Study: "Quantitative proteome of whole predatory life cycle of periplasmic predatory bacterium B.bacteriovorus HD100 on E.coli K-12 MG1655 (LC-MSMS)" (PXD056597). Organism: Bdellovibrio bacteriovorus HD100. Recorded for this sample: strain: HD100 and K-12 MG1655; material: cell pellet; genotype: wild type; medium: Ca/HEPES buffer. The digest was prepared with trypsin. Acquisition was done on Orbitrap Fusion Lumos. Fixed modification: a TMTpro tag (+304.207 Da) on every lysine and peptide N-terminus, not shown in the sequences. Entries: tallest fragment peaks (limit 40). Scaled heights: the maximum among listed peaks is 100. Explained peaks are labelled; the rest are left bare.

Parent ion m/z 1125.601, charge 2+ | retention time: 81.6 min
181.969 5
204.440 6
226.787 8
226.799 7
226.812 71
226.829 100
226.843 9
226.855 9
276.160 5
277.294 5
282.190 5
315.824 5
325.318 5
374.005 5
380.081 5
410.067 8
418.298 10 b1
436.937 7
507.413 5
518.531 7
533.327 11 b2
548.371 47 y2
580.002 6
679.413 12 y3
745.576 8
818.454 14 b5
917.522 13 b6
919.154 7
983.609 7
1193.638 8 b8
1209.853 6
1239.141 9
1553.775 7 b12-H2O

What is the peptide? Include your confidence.
IDEGVVFEGASYMPK - confident, 99%

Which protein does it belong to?
Cell shape determination protein CcmA (Bd3904, Q6MGM1), residues 106 to 120.

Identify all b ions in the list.
b1, b2, b5, b6 and b8.

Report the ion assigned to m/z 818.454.
The ion b5 gives the peak at m/z 818.454; it corresponds to the first 5 residues (IDEGV), charge 1+.

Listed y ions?
y2 and y3.